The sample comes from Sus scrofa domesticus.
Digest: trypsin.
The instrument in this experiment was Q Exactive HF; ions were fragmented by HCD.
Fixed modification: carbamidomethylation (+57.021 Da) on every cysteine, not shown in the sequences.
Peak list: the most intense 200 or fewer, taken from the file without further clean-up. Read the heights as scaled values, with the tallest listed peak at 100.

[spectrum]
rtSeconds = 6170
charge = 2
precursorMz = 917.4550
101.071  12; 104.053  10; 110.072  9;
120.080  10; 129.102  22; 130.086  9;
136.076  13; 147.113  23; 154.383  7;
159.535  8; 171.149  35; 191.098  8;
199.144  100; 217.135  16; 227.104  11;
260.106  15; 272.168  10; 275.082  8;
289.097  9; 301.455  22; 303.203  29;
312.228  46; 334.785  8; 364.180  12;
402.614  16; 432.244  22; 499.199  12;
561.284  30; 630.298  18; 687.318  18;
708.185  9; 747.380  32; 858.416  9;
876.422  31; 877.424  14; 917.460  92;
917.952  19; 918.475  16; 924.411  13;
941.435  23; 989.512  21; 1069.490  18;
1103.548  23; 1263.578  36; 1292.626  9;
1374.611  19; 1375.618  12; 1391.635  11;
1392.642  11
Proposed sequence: VVLMQCNIESVEEGVK - 99%
Mods: only the fixed ones; Elemental formula: C77H132N20O27S2; Precursor mass error: -3.1 ppm; Share of listed intensity explained: 71%; Backbone bonds with an ion: 12 of 15; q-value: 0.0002; Neutral mass: 1832.895 Da
Peak identities: 101.071 [imm(Q)], 104.053 [imm(M)], 129.102 [y1-H2O], 130.086 [y1-NH3], 147.113 [y1], 171.149 [a2], 199.144 [b2], 260.106 [int MQ], 275.082 [int CN], 289.097 [int QC], 303.203 [y3], 312.228 [b3], 432.244 [y4], 561.284 [y5], 687.318 [y12-H2O++], 747.380 [y7], 858.416 [y8-H2O], 876.422 [y8], 877.424 [y8 iso1], 917.460 [p++], 989.512 [y9], 1103.548 [y10], 1263.578 [y11], 1374.611 [y12-NH3], 1375.618 [y12-NH3 iso1], 1391.635 [y12], 1392.642 [y12 iso1]